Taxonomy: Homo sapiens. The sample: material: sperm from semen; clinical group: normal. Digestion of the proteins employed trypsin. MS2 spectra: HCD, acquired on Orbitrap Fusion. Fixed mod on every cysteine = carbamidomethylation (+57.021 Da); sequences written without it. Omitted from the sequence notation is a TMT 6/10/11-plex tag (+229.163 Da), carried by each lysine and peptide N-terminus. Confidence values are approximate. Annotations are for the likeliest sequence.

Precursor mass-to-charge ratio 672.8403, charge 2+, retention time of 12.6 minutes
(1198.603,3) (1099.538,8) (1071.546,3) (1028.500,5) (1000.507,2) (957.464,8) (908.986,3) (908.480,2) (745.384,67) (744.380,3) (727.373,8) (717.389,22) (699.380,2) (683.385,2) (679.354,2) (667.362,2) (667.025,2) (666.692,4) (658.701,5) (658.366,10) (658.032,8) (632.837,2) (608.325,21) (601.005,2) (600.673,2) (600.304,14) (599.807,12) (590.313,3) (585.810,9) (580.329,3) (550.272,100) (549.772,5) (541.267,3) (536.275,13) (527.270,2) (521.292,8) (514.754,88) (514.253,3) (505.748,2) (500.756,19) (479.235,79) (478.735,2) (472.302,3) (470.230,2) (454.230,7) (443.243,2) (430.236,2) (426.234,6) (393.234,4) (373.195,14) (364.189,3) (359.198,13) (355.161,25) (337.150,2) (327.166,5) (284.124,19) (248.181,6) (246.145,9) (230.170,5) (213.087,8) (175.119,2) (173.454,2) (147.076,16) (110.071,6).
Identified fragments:
147.076  y1
246.145  y2
600.304  y6
393.234  b1
521.292  b2
608.325  b3
745.384  b4
957.464  b6
479.235  b6++
1028.500  b7
514.754  b7++
1099.538  b8
550.272  b8++
1198.603  b9
599.807  b9++
590.313  b3-H2O
727.373  b4-H2O
470.230  b6-H2O++
505.748  b7-H2O++
541.267  b8-H2O++
580.329  a3
717.389  a4
1000.507  a7
1071.546  a8
213.087  int. PD
284.124  int. PDA
355.161  int. PDAA
454.230  int. PDAAV
110.071  Imm-H
230.170  whole tag
Best match: YQSHPDAAVQ
Conf.: 99%
Not ruled out: n/a
Modified residues: only the fixed ones | Precursor mass error: -0.9 ppm | Explained intensity: 77% | Cleavages seen: 8 of 9 | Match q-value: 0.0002 | Protein's organism: Homo sapiens